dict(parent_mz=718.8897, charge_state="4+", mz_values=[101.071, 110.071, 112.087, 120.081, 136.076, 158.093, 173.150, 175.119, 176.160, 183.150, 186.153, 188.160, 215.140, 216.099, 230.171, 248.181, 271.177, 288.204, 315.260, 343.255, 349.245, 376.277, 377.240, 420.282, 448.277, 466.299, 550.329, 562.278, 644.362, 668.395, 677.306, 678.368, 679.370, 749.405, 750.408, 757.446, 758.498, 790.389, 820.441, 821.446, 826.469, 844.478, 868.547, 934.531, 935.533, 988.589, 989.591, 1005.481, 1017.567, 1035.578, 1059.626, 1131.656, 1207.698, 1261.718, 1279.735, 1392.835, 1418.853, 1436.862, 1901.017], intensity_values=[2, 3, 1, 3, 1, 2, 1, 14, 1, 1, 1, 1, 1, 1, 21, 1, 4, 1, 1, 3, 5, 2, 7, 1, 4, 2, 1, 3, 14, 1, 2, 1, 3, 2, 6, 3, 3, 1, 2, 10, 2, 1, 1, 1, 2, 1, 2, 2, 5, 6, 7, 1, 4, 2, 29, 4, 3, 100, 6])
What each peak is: 175.119 = y1, 562.278 = y4, 677.306 = y5, 790.389 = y6, 1005.481 = y8, 1901.017 = y15, 343.255 = b1, 644.362 = b3, 757.446 = b4, 844.478 = b5, 158.093 = y1-NH3, 821.446 = y12-H2O^2+, 826.469 = b5-H2O, 315.260 = a1, 101.071 = Imm-Q, 112.087 = Imm-R-NH3, 230.171 = cleaved tag
Best match: [+229.1629]-IWDISQPGSK[+229.1629]SPISQLDC[+57.0215]LNR, 0.98
PTMs: a TMT 6/10/11-plex tag on the N-terminus, a TMT 6/10/11-plex tag on K10 and carbamidomethylation on C18
Precursor error: -0.8 ppm
Matched intensity: 28%
Backbone bonds with an ion: 10 of 20
Taxon: Homo sapiens
Residues whose order the peaks leave open: W2-D3, P7-I13, S14-Q15, C18-N20

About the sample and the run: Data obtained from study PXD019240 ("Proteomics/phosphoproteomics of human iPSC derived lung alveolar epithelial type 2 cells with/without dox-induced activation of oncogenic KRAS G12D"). Derived from Homo sapiens. Sample conditions: strain: iPSC line with NKX2-1 GFP and SFTPC tdTomato reporters; material: iPSC-derived alveolar epithelial type 2 cells; genotype: doxycycline-inducible KRAS G12D in AAVS1; extract: whole proteome; tmt mix: doxycycline vs vehicle. Proteolysis: trypsin. The measurements were made on Q Exactive HF-X. Fragment m/z values are singly charged equivalents where a charge could be assigned, and as recorded otherwise.